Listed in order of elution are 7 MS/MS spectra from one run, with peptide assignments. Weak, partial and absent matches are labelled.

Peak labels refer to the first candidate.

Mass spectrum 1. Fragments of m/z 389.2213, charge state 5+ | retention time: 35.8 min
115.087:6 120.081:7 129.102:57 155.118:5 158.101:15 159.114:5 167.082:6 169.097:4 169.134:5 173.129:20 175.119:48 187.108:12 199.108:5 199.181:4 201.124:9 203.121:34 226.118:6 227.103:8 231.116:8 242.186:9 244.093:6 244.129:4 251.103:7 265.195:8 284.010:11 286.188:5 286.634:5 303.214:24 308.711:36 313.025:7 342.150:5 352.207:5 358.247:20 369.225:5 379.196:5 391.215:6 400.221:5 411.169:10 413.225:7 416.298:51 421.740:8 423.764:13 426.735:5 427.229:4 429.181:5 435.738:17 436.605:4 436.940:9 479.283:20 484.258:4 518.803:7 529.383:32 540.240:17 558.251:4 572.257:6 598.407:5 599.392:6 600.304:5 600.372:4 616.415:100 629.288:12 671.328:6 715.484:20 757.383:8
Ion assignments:
175.119,y1 +R
303.214,y2 +K
416.298,y3 +L
529.383,y4 +L
265.195,y4++
616.415,y5 +S
308.711,y5++
715.484,y6 +V
358.247,y6++
423.764,y7++ +M
242.186,b2 +LK
600.304,b5 +DQD
400.221,b7++ +KA
435.738,b8++ +A
286.188,y2-NH3
598.407,y5-H2O
599.392,y5-NH3
479.283,y8-H2O++
391.215,b7-H2O++
426.735,b8-H2O++
427.229,b8-NH3++
159.114,internal-VS-CO
169.097,internal-AP
173.129,internal-SL-CO
187.108,internal-VS
199.108,internal-PE-CO
201.124,internal-SL
203.121,internal-MV-CO
227.103,internal-PE
231.116,internal-MV
244.093,internal-DQ
244.129,internal-KD
429.181,internal-APEM
Potential peptides:
#1 LKDQDKAAPEMVSLLKR, probability 98%
Molecular formula: C84H148N24O26S
Matched intensity: 68%

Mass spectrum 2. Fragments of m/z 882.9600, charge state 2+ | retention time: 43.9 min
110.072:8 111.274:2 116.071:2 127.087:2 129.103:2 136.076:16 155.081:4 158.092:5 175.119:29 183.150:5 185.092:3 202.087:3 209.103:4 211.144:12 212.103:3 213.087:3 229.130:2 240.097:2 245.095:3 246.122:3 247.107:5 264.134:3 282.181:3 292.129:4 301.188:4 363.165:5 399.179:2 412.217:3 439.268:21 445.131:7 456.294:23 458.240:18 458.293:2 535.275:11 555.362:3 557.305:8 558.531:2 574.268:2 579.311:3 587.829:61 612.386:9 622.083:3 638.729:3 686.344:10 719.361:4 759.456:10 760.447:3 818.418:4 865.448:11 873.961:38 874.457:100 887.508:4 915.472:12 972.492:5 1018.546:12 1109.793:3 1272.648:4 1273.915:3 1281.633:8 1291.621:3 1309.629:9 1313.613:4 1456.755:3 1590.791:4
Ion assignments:
175.119,y1 +R
456.294,y4 +PLA
555.362,y5 +V
612.386,y6 +G
759.456,y7 +F
887.508,y8 +Q
1018.546,y9 +M
587.829,y10++ +R
292.129,b2 +QY
363.165,b3 +A
1309.629,b11
1590.791,b14 +PLA
158.092,y1-NH3
229.130,y2-NH3
439.268,y4-NH3
579.311,y10-NH3++
1272.648,y11-NH3
1456.755,y13-NH3
458.240,b4-H2O
1291.621,b11-H2O
264.134,a2
1281.633,a11
873.961,prec-H2O++
874.457,prec-NH3++
183.150,internal-PL-CO
211.144,internal-PL
282.181,internal-PLA
136.076,immonium Y
Potential peptides:
#1 QYALDRMQFGVPLAR, probability 90%
Molecular formula: C79H125N23O21S
Matched intensity: 72%

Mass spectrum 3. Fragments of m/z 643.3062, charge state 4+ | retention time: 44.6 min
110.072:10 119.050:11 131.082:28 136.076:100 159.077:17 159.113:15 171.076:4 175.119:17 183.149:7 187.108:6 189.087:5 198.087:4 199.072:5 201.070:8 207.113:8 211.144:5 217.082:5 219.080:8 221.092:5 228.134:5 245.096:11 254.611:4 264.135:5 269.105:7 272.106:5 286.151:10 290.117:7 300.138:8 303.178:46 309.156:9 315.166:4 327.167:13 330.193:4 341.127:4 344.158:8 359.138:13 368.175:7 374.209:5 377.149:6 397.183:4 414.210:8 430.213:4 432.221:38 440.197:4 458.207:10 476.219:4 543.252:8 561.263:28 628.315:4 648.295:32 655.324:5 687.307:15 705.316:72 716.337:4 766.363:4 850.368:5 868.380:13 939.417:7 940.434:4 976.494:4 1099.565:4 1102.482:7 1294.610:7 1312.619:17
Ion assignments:
175.119,y1 +R
303.178,y2 +Q
432.221,y3 +E
561.263,y4 +E
648.295,y5 +S
705.316,y6 +G
868.380,y7 +Y
939.417,y8 +A
1102.482,y9 +Y
1312.619,y11 +PI
159.077,b2 +SA
290.117,b3 +M
377.149,b4 +S
476.219,b5 +V
286.151,y2-NH3
414.210,y3-H2O
543.252,y4-H2O
687.307,y6-H2O
344.158,y6-H2O++
850.368,y7-H2O
1294.610,y11-H2O
716.337,y12-H2O++
272.106,b3-H2O
359.138,b4-H2O
458.207,b5-H2O
131.082,a2
159.113,internal-SV-CO
183.149,internal-PI-CO
187.108,internal-SV
189.087,internal-SE-CO
199.072,internal-SE-H2O
201.070,internal-MS-H2O
211.144,internal-PI
217.082,internal-SE
219.080,internal-MS
221.092,internal-YG
228.134,internal-VQ
269.105,internal-MH
315.166,internal-SVQ
368.175,internal-VMH
374.209,internal-PIY
110.072,immonium H
136.076,immonium Y
Potential peptides:
#1 SAMSVQSSLVMHPIYAYGSEEQR, probability 99%
Molecular formula: C110H172N30O37S2
Matched intensity: 84%

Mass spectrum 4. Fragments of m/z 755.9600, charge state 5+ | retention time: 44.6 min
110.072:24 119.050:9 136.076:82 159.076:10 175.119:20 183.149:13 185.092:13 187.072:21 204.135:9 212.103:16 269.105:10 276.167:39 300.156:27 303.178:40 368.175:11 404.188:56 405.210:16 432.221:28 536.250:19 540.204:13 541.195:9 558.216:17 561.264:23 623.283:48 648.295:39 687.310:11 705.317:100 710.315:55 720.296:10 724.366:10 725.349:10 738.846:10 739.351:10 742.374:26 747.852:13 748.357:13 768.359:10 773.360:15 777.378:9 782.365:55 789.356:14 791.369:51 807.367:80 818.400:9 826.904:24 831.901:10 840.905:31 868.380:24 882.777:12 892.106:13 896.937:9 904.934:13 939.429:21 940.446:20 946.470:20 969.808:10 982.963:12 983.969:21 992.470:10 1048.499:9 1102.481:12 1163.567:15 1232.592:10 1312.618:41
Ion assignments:
175.119,y1 +R
303.178,y2 +Q
432.221,y3 +E
561.264,y4 +E
648.295,y5 +S
705.317,y6 +G
868.380,y7 +Y
1102.481,y9 +YA
1312.618,y11 +PI
725.349,y12++ +H
896.937,y15++ +LVM
940.446,y16++ +S
983.969,y17++ +S
742.374,b6
747.852,b13++
791.369,b14++ +S
840.905,b15++ +V
904.934,b16++ +Q
1048.499,b19++ +SSL
1163.567,b21++ +VM
969.808,b26+++
687.310,y6-H2O
724.366,b6-H2O
738.846,b13-H2O++
782.365,b14-H2O++
831.901,b15-H2O++
982.963,b18-H2O++
159.076,internal-SA
269.105,internal-MH
368.175,internal-VMH
110.072,immonium H
136.076,immonium Y
739.351,b13-H2O++ 13C
748.357,b13++ 13C
Potential peptides:
#1 ELERVDSGYRSAMSVQSSLVMHPIYAYGSEEQR at M+1, probability 60%
#2 ELERVDSGYRSAMSVQ(deam)SSLVMHPIYAYGSEEQR, probability 30%
Either deamidation, or the instrument picked a heavier isotope.

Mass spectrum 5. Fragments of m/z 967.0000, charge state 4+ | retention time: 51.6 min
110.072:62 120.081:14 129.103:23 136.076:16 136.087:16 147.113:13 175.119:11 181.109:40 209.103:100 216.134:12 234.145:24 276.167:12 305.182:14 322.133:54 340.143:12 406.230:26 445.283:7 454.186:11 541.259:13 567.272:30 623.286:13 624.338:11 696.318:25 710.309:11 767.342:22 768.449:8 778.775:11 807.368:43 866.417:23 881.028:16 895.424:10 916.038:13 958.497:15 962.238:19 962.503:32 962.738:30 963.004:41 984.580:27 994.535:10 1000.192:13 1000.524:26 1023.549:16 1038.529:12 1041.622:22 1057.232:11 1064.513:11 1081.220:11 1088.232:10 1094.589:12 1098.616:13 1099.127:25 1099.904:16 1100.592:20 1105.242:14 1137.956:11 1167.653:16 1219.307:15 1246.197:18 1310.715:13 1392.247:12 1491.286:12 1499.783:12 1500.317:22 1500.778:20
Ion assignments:
147.113,y1 +K
234.145,y2 +S
305.182,y3 +A
406.230,y4 +T
624.338,y6 +AF
1023.549,y10
916.038,y18++
984.580,y19++ +H
1098.616,y21++ +DI
1246.197,y24++ +GTH
1310.715,y25++ +E
1392.247,y26++ +Y
1499.783,y28++ +NT
1000.192,y28+++
1099.904,y31+++ +EAV
1219.307,y34+++ +MNL
209.103,b2 +HA
340.143,b3 +M
454.186,b4 +N
567.272,b5 +L
696.318,b6 +E
767.342,b7 +A
866.417,b8 +V
541.259,b10++ +NT
1000.524,b28+++
129.103,y1-H2O
216.134,y2-H2O
322.133,b3-H2O
181.109,a2
962.238,prec-H2O++++
962.503,prec-NH3++++
110.072,immonium H
120.081,immonium F
136.076,immonium Y
1099.127,y21++ 13C
Potential peptides:
#1 HAMNLEAVNTYEGTHDIHALILGRAITGIQAFTASK at M+1, probability 80%
#2 HAMNLEAVN(deam)TYEGTHDIHALILGRAITGIQAFTASK, probability 10%
Either deamidation, or the instrument picked a heavier isotope.

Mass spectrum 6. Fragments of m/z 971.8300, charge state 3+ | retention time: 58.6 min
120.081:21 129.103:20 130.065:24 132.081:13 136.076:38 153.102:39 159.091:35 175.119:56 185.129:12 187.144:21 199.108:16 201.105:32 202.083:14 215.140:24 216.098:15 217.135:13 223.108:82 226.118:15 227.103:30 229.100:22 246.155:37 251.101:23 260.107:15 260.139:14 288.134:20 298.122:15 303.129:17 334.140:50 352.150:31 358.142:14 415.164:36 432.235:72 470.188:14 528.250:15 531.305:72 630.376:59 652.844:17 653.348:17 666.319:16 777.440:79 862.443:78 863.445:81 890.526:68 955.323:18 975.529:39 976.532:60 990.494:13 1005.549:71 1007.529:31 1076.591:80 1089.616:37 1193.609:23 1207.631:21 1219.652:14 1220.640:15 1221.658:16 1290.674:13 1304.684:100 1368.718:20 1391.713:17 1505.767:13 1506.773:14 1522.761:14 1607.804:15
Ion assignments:
175.119,y1 +R
246.155,y2 +A
432.235,y3 +W
531.305,y4 +V
630.376,y5 +V
777.440,y6 +F
890.526,y7 +L
1005.549,y8 +D
1076.591,y9 +A
1207.631,y10 +M
1304.684,y11 +P
652.844,y11++
1391.713,y12 +S
1505.767,y13 +N
251.101,b2 +SY
352.150,b3 +T
1522.761,b13
334.140,b3-H2O
990.494,b9-H2O
223.108,a2
187.144,internal-TL-CO
201.105,internal-PM-CO
202.083,internal-NS
215.140,internal-TL
216.098,internal-TN
229.100,internal-PM
260.139,internal-TW-CO
288.134,internal-TW
303.129,internal-TNS
415.164,internal-PMAD
528.250,internal-PMADL
120.081,immonium F
136.076,immonium Y
159.091,immonium W
653.348,y11++ 13C
1506.773,y13 13C
Potential peptides:
#1 SYTLNGTK(ac)TWITNSPMADLFVVWAR, probability 99%
Molecular formula: C134H201N33O38S
Matched intensity: 65%

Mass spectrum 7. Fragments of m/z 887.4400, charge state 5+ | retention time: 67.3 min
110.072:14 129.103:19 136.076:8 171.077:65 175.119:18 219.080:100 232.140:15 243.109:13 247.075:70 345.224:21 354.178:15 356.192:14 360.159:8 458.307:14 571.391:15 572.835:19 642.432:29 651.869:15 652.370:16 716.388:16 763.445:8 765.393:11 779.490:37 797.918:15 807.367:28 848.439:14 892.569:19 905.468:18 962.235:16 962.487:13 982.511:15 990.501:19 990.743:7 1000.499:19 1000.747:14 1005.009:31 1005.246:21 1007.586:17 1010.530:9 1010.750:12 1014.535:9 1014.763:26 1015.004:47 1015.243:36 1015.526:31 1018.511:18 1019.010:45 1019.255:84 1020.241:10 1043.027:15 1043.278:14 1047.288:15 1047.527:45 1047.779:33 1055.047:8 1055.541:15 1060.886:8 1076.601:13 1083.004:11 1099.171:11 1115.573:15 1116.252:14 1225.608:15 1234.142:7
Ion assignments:
175.119,y1 +R
232.140,y2 +G
345.224,y3 +L
458.307,y4 +I
571.391,y5 +L
642.432,y6 +A
779.490,y7 +H
892.569,y8 +I
1007.586,y9 +D
572.835,y10++ +H
651.869,y12++ +GT
716.388,y13++ +E
797.918,y14++ +Y
848.439,y15++ +T
905.468,y16++ +N
990.501,y18++ +AV
1055.047,y19++ +E
1234.142,y22++ +MNL
1060.886,y28+++
1225.608,y32+++
247.075,b2 +DM
360.159,b3 +L
219.080,a2
110.072,immonium H
136.076,immonium Y
652.370,y12++ 13C
1055.541,y19++ 13C
Potential peptides:
#1 DMLGGNGISDEYHVIRHAMNLEAVNTYEGTHDIHALILGR at M+1, probability 85%
#2 anything else, probability 15%
Molecular formula: C191H299N57O61S2
Matched intensity: 41%

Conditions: The biological source of the sample is Homo sapiens. Enzymatic digestion was performed using trypsin. Dissociation method: HCD.